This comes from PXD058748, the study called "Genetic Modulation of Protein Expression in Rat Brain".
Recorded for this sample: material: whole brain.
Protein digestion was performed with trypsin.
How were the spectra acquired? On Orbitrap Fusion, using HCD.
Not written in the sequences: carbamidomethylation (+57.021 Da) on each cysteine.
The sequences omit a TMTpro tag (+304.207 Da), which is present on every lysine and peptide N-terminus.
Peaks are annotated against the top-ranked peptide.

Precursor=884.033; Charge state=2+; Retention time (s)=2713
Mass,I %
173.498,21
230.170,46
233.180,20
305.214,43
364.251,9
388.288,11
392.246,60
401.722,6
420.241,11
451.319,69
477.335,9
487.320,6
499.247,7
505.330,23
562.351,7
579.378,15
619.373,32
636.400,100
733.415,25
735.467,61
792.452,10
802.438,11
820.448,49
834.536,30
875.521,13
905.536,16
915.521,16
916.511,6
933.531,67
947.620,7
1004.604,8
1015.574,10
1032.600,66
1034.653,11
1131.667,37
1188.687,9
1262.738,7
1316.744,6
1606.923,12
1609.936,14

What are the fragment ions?
tag ion (305.214), a1 (364.251), b1 (392.246), y1 (451.319), a2 (477.335), b2-H2O (487.320), b2 (505.330), y2-NH3 (562.351), y2 (579.378), b3 (619.373), y3 (636.400), b4 (733.415), y4 (735.467), a5 (792.452), b5-H2O (802.438), b5 (820.448), y5 (834.536), precursor-NH3^2 (875.521), a6 (905.536), b6-H2O (915.521), b6-NH3 (916.511), b6 (933.531), y6 (947.620), a7 (1004.604), b7-NH3 (1015.574), b7 (1032.600), y7 (1034.653), b8 (1131.667), b9 (1188.687), y9 (1262.738), b10 (1316.744)

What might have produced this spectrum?
- SINNSLVVGQK (confident)

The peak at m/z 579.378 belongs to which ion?
For m/z 579.378, the assignment is y2: the last 2 residues (QK), charge 1+.

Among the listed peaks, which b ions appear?
b1, b2, b3, b4, b5, b6, b7, b8, b9 and b10.

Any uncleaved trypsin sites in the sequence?
Missed sites: 0.

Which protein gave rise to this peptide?
Protein-glutamine gamma-glutamyltransferase 2 (Tgm2, Q9WVJ6), residues 415 to 425.